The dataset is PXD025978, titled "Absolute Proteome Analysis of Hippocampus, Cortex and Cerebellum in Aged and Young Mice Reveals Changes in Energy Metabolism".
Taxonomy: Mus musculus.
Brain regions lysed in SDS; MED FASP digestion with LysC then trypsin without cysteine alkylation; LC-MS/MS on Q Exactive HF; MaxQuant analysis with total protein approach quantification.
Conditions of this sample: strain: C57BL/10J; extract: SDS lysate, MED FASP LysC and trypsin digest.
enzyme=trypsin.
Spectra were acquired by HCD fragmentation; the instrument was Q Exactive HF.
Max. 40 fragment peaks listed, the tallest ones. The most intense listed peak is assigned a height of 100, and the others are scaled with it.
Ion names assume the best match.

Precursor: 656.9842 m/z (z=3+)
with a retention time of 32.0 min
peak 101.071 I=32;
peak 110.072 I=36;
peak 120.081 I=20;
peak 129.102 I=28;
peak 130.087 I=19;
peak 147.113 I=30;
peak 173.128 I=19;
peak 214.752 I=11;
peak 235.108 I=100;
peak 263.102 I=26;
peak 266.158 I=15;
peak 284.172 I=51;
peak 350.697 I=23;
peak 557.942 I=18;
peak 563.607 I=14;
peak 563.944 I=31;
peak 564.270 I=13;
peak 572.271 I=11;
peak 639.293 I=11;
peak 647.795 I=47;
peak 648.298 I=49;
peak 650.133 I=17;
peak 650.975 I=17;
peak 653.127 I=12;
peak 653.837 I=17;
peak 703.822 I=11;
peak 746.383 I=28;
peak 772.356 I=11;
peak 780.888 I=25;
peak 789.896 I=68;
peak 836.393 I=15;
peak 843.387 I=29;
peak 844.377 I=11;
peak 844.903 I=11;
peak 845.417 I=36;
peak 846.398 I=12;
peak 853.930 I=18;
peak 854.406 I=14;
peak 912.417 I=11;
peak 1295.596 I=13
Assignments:
* 147.11 = y(1) +K
* 284.17 = y(2) +H
* 653.84 = y(11)^2
* 746.38 = y(13)^2 +GQ
* 789.90 = y(14)^2 +S
* 853.93 = y(15)^2 +Q
* 263.10 = b(2) +DF
* 843.39 = b(15)^2
* 129.10 = y(1)-18
* 130.09 = y(1)-17
* 780.89 = y(14)-18^2
* 845.42 = y(15)-17^2
* 235.11 = a(2)
* 650.98 = prec-18^3
* 101.07 = Q immonium
* 110.07 = H immonium
* 120.08 = F immonium
Candidate: DFQSGQHVMVRTSPN(deam)HK, probability 0.40
Measured neutral mass: 1967.931 Da